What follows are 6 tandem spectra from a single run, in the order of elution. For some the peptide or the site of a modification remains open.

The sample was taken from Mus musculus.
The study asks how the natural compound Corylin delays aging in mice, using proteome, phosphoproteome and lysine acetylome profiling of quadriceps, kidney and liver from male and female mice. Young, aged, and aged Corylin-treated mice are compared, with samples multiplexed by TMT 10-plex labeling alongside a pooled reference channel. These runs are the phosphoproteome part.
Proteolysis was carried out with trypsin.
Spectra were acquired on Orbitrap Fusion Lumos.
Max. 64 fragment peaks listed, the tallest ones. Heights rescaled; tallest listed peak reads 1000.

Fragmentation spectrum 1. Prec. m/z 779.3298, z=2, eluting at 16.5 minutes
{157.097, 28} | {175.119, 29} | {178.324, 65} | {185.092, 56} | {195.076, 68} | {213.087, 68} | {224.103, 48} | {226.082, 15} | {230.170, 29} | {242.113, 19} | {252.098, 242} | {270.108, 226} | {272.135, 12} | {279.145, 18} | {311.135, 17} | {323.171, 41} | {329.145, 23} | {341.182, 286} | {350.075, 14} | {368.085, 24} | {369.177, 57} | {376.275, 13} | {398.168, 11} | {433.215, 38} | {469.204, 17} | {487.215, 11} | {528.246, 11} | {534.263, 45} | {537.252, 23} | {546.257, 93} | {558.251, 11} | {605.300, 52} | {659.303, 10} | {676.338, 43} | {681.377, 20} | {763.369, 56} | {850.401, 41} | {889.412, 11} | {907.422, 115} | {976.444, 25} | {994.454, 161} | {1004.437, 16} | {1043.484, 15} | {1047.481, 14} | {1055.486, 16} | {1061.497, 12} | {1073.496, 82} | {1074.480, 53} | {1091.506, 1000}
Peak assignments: y1 +R = 175.119, y4 +GSN = 433.215, y5 +T = 534.263, y6 +A = 605.300, y7 +A = 676.338, y8 +S = 763.369, y9 +S = 850.401, y10 +G = 907.422, y11 +S = 994.454, y12 +P = 1091.506, y12^2 = 546.257, b3 +(ac)-ST(ph)G = 368.085, y2-NH3 = 272.135, y10-H2O = 889.412, y11-H2O = 976.444, y12-H2O = 1073.496, y12-NH3 = 1074.480, y12-H2O^2 = 537.252, b2-H3PO4 = 213.087, b3-H3PO4 = 270.108, b3-H2O = 350.075, b4-H3PO4 = 369.177, internal GV = 157.097, internal PS = 185.092, internal PSG-H2O = 224.103, internal PSG = 242.113, internal PSGS = 329.145, internal GVPS = 341.182, internal PSGSSA = 487.215
Proposed sequence: (ac)-ST(ph)GVPSGSSAATGSNR
Probability correct: 50%
Runners-up: (ac)-S(ph)TGVPSGSSAATGSNR, 50%
These differ only in where the modification sits.
Precursor neutral mass: 1556.645 Da

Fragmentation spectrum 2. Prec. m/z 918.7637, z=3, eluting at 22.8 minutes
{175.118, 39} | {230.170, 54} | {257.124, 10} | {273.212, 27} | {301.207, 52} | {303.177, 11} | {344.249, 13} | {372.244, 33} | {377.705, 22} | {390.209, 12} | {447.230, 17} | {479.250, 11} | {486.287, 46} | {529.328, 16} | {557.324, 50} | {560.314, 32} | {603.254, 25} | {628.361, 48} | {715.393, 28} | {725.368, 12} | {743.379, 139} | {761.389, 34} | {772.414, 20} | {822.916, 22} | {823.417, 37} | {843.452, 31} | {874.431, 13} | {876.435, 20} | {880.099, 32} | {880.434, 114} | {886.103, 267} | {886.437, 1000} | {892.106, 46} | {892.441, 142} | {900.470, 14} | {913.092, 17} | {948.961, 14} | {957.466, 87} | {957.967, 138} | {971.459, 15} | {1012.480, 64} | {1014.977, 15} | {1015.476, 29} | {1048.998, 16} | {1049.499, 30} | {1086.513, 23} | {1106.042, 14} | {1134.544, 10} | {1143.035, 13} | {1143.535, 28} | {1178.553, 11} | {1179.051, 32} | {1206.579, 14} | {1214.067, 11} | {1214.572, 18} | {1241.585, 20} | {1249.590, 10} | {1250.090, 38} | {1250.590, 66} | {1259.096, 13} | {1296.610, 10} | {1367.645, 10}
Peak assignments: y1 +R = 175.118, y3 +GA = 303.177, y4 +S = 390.209, y5 +G = 447.230, y6 +L = 560.314, b1 +(tmt)-A = 301.207, b2 +A = 372.244, b3 +N = 486.287, b4 +A = 557.324, b5 +A = 628.361, b6 +S = 715.393, b7 +G = 772.414, b8 +A = 843.452, b9 +G = 900.470, b18^2 = 822.916, b21^2 +PGD = 957.466, y9-H3PO4 = 743.379, y12-H3PO4 = 1012.480, y24-H3PO4^2 = 971.459, y25-H3PO4^2 = 1014.977, y28-H3PO4^2 = 1143.035, y29-H3PO4^2 = 1178.553, b21-NH3^2 = 948.961, b24-H3PO4^2 = 1048.998, b29-H3PO4^2 = 1241.585, a1 = 273.212, a2 = 344.249, a4 = 529.328, p-H3PO4^3 = 886.103, p-NH3^3 = 913.092, internal ANA = 257.124, cleaved tag = 230.170, b18^2 13C = 823.417, b21^2 13C = 957.967, y25-H3PO4^2 13C = 1015.476, b24-H3PO4^2 13C = 1049.499, y28-H3PO4^2 13C = 1143.535
Proposed sequence: (tmt)-AANAASGAGGSSAAAGSRPGDGGS(ph)LGSGAR
Probability correct: 98%
Runners-up: n/a
Precursor mass error: +0.4 ppm
Cleavages seen: 16 of 29
Precursor neutral mass: 2753.269 Da

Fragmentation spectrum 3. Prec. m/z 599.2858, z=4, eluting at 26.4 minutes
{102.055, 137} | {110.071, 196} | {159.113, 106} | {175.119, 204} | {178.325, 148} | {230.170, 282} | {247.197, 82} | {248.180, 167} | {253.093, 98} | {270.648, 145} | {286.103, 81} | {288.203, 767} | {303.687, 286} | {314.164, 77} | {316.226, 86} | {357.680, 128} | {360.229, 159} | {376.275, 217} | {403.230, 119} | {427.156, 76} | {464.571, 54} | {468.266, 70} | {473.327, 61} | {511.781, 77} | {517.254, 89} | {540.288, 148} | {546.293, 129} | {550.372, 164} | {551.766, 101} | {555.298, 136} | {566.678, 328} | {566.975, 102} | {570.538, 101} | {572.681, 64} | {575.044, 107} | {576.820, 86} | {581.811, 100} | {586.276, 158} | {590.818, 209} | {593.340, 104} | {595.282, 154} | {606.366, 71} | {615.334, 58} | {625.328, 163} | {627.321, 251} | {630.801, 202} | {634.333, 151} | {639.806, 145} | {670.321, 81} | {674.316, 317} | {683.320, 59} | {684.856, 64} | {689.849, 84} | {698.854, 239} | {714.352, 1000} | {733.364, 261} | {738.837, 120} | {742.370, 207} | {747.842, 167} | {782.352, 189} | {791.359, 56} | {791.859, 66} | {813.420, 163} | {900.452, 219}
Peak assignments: y1 +R = 175.119, y2 +I = 288.203, y3 +D = 403.230, y4 +H = 540.288, y4^2 = 270.648, y5 +S = 627.321, y5^2 = 314.164, y6 +S = 714.352, y6^2 = 357.680, y7 +V = 813.420, y8 +S = 900.452, b6^2 = 517.254, b9^2 +SSA = 639.806, b10^2 +S = 683.320, b11^2 +E = 747.842, b12^2 +S = 791.359, b3-H3PO4 = 606.366, b3-H3PO4^2 = 303.687, b4-H3PO4^2 = 360.229, b6-H3PO4^2 = 468.266, b7-H3PO4^2 = 511.781, b7-H2O^2 = 551.766, b8-H3PO4^2 = 555.298, b8-H2O^2 = 595.282, b9-H3PO4^2 = 590.818, b9-H2O^2 = 630.801, b10-H3PO4^2 = 634.333, b10-H2O^2 = 674.316, b11-H3PO4^2 = 698.854, b11-H2O^2 = 738.837, b12-H3PO4^2 = 742.370, b12-H2O^2 = 782.352, internal HD = 253.093, internal SSHD = 427.156, E immonium = 102.055, H immonium = 110.071, cleaved tag = 230.170, b12^2 13C = 791.859
Proposed sequence: (tmt)-RHT(ph)LSESSASESVSSHDIR
Probability correct: 98%
Runners-up: n/a
Precursor mass error: -1.4 ppm
Cleavages seen: 11 of 18
Precursor neutral mass: 2393.114 Da

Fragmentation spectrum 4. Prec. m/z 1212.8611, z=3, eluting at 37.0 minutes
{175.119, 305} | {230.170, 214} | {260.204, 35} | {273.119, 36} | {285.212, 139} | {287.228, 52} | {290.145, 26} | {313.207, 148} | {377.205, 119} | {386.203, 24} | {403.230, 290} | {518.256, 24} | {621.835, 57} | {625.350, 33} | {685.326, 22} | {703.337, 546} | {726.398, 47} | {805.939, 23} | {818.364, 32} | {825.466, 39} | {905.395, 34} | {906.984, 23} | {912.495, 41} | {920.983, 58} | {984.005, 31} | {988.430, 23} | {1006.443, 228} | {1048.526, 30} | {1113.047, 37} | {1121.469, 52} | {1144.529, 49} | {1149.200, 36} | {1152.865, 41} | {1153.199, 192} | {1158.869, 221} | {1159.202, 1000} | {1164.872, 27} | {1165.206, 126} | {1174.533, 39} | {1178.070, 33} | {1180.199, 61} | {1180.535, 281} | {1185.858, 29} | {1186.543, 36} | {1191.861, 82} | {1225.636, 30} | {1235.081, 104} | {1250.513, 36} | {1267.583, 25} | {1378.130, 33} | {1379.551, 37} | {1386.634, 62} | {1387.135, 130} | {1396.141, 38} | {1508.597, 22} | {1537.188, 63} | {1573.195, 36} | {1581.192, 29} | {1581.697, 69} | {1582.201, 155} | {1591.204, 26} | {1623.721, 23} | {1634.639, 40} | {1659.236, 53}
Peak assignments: y1 +R = 175.119, y2 +D = 290.145, y3 +I = 403.230, y4 +D = 518.256, y7 +GGA = 703.337, y8 +D = 818.364, y9 +S = 905.395, y10 +T = 1006.443, y11 +D = 1121.469, y12 +E = 1250.513, y13 +E = 1379.551, y14 +E = 1508.597, b1 +(tmt)-M(ox) = 377.205, b10 = 1386.634, y2-NH3 = 273.119, y3-NH3 = 386.203, y7-H2O = 685.326, y10-H2O = 988.430, y16-H2O = 1634.639, y31-H3PO4^2 = 1581.697, p-H3PO4^3 = 1180.199, cleaved tag = 230.170, y31-H3PO4^2 13C = 1582.201
Proposed sequence: (tmt)-M(ox)PS(ph)QTVSSSRPSALTEGSEEEDTSDGGADIDR
Probability correct: 25%
Runners-up: (tmt)-M(ox)PSQTVS(ph)SSRPSALTEGSEEEDTSDGGADIDR, 15%; (tmt)-M(ox)PSQT(ph)VSSSRPSALTEGSEEEDTSDGGADIDR, 15%; (tmt)-M(ox)PSQTVSS(ph)SRPSALTEGSEEEDTSDGGADIDR, 10%
These differ only in where the modification sits.
Precursor neutral mass: 3635.561 Da

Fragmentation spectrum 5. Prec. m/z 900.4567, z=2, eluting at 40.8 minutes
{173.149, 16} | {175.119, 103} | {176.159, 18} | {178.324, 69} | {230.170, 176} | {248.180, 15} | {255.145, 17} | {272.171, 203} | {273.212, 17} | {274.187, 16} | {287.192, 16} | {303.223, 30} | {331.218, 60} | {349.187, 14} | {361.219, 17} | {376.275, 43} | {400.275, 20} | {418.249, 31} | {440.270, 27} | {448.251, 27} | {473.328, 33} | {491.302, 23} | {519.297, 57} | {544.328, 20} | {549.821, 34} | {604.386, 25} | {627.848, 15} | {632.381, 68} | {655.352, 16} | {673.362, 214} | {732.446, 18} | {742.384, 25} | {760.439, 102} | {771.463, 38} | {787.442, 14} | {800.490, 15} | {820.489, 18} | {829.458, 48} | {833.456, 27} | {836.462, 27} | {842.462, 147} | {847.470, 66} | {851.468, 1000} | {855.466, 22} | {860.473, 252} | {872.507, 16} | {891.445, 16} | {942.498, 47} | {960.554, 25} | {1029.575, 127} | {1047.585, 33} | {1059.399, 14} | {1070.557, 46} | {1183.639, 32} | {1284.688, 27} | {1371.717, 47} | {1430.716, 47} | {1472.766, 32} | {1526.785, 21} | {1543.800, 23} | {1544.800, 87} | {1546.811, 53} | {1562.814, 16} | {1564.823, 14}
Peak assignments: y1 +R = 175.119, y2 +V = 274.187, y3 +S = 361.219, y4 +S = 448.251, y6 +PQ = 673.362, b1 +(tmt)-T = 331.218, b2 +S = 418.249, b3 +T = 519.297, b4 +L = 632.381, b5 +Q = 760.439, b6 +S = 847.470, b7 +L = 960.554, y6-H2O = 655.352, y7-H3PO4 = 742.384, y8-H3PO4 = 855.466, y9-H3PO4 = 942.498, y10-H3PO4 = 1070.557, y11-H3PO4 = 1183.639, y12-H3PO4 = 1284.688, y13-H3PO4 = 1371.717, b6-H2O = 829.458, b8-H3PO4 = 1029.575, a1 = 303.223, a3 = 491.302, a4 = 604.386, a5 = 732.446, p-H3PO4^2 = 851.468, p-H2O^2 = 891.445, cleaved tag = 230.170
Proposed sequence: (tmt)-TSTLQSLS(ph)PQSSVR
Probability correct: 99%
Runners-up: n/a
Precursor mass error: -2.2 ppm
Cleavages seen: 12 of 13
Precursor neutral mass: 1798.899 Da

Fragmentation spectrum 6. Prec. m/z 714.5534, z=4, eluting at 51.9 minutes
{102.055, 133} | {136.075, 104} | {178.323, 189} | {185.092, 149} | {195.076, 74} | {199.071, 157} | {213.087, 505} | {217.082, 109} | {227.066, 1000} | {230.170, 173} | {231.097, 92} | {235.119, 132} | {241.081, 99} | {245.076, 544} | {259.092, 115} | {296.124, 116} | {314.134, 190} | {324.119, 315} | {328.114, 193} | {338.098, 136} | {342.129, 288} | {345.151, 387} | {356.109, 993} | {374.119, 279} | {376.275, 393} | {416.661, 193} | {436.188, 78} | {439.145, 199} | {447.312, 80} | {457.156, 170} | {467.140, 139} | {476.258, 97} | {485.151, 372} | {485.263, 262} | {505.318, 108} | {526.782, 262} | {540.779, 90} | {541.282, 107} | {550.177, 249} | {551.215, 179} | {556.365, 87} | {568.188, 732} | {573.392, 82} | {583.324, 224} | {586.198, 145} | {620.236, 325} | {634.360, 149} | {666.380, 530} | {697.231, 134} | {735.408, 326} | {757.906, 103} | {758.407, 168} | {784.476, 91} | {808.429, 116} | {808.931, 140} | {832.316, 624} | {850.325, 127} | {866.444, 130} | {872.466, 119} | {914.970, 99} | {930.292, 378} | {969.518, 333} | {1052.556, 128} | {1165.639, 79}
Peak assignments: y1 +K(tmt) = 376.275, y2 +E = 505.318, y3 +E = 634.360, y4 +T = 735.408, y5 +H = 872.466, y6 +P = 969.518, y6^2 = 485.263, b2 +(tmt)-GC(mmts) = 436.188, b3 +D = 551.215, b6 +S(ph)PD = 930.292, y6-H2O^2 = 476.258, y7-H3PO4 = 1052.556, y7-H3PO4^2 = 526.782, y8-H3PO4 = 1165.639, y8-H3PO4^2 = 583.324, y11-H3PO4^2 = 757.906, y12-H3PO4^2 = 808.429, b4-H3PO4 = 620.236, b6-H3PO4 = 832.316, internal PDT-H2O = 296.124, internal PDT = 314.134, internal DPD = 328.114, E immonium = 102.055, Y immonium = 136.075, cleaved tag = 230.170, y11-H3PO4^2 13C = 758.407, y12-H3PO4^2 13C = 808.931
Proposed sequence: (tmt)-GC(mmts)DS(ph)PDPDTSYVLT(ph)PHTEEK(tmt)
Probability correct: 99%
Runners-up: n/a
Precursor mass error: -1.4 ppm
Cleavages seen: 9 of 19
Precursor neutral mass: 2854.184 Da